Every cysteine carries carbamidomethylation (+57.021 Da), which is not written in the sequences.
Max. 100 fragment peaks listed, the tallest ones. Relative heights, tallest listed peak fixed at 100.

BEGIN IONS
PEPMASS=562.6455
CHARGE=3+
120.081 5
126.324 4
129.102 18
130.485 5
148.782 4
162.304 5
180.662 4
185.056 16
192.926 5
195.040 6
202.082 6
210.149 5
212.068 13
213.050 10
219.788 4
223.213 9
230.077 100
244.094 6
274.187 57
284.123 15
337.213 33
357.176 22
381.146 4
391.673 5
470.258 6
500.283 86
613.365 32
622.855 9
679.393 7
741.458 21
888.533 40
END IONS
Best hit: DNVLNELFKIPEVR 0.99
PTMs: none | Bond coverage: 8 of 13 | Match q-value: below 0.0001 | Source protein: Putative transcriptional regulator, AsnC family (NVIE_024360, A0A060HT92) | Location: 80-93 | Order not fixed by the main ion series: D1-N2, N5-L7, P11-E12, V13-R14
Assignments: 120.081 is imm(F), 202.082 is a2, 212.068 is b2-18, 213.050 is b2-17, 230.077 is b2, 244.094 is internal NE, 274.187 is y2, 357.176 is internal LNE, 470.258 is internal LNEL, 500.283 is y4, 613.365 is y5, 622.855 is y10^2, 679.393 is y11^2, 741.458 is y6, 888.533 is y7

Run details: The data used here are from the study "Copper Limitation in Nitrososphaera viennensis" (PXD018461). The origin of the sample is Nitrososphaera viennensis EN76. The study examines how the soil ammonia-oxidizing archaeon Nitrososphaera viennensis responds to copper limitation induced by the chelator TETA. Transcriptomics compared copper-limited and copper-replete cultures. Proteomics covered only two copper-limited cultures harvested on day 13, with no control proteomes. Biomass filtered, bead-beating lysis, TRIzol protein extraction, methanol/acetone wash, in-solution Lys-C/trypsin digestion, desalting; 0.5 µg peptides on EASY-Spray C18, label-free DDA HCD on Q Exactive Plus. Experimental condition: strain: EN76; material: cells; treatment: copper limitation (TETA chelator); time: 13 days; extract: TRIzol protein extract. Proteins were digested with trypsin. Instrument used: Q Exactive Plus. Peaks come from MaxQuant's processed lists, in which most multiply charged fragments are given as 1+.